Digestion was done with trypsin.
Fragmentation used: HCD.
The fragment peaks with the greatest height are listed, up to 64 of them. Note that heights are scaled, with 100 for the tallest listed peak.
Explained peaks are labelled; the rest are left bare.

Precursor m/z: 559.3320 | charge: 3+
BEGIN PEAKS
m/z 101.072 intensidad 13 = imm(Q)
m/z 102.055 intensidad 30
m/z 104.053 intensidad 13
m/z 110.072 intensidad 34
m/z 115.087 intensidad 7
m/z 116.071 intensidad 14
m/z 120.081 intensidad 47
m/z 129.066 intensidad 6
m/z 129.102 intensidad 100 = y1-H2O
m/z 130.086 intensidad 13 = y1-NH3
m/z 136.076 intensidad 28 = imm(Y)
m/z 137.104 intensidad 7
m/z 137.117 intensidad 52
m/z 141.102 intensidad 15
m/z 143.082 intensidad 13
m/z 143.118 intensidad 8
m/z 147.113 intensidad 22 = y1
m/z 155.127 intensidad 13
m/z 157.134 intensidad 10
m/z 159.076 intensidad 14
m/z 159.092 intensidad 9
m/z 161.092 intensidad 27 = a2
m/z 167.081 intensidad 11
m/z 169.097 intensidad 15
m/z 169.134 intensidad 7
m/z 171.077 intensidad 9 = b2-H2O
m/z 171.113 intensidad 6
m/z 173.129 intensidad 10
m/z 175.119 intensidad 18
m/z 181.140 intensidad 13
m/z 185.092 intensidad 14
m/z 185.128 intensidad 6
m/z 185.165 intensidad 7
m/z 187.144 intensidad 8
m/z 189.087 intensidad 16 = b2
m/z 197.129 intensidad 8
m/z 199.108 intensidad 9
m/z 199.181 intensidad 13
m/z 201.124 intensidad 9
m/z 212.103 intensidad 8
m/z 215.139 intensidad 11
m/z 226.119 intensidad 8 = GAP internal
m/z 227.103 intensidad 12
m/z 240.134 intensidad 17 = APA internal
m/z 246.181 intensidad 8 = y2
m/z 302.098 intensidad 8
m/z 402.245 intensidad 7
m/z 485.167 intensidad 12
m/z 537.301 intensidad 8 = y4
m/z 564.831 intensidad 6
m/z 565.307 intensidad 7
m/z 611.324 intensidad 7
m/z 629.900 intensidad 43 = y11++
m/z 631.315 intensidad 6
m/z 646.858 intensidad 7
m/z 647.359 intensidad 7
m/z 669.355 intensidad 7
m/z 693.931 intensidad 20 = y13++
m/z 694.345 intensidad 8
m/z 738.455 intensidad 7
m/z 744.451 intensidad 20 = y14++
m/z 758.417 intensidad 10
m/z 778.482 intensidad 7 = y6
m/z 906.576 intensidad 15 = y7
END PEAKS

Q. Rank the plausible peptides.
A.
- TSTGAPAAIKKLYQVK - 99%

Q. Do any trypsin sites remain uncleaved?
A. 2, after K10 and K11.

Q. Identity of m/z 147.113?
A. m/z 147.113, ion y1, the last residue (K), charge 1+.

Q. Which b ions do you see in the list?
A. b2.

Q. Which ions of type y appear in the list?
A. y1, y2, y4, y6, y7, y11, y13 and y14.